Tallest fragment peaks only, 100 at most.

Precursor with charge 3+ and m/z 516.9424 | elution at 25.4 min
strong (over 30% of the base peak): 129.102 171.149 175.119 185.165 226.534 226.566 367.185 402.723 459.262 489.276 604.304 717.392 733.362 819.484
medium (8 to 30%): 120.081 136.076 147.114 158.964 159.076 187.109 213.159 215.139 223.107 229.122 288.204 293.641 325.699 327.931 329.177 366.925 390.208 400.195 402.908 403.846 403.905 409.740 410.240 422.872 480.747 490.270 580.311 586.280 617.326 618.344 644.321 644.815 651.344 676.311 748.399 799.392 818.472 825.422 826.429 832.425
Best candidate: GFRKEDVIDVNTR
Probability correct: 99%
Cleavages seen: 7 of 12
Protein match: P-loop containing nucleoside triphosphate hydrolase protein (FOMPIDRAFT_1030434, S8FFW5)
Protein positions: 185-197
Matched peaks: 604.304 -> y5; 175.119 -> y1; 489.276 -> y4; 717.392 -> y6; 733.362 -> b6; 367.185 -> b6 2+; 580.311 -> b10 2+; 832.425 -> b7; 120.081 -> imm F; 390.208 -> y3; 618.344 -> b5

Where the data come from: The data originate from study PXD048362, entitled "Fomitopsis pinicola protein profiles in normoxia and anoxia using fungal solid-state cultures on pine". Sample from Fomitopsis pinicola. Shotgun proteomics compared the brown-rot fungus Fomitopsis pinicola grown in solid-state culture on pine wood under normoxia (air) and anoxia (nitrogen). The aim was to characterise the molecular changes, including wood-degrading enzymes, induced by each atmosphere. Protease for the digest: trypsin. Tandem mass spectra were obtained on Orbitrap Exploris 480.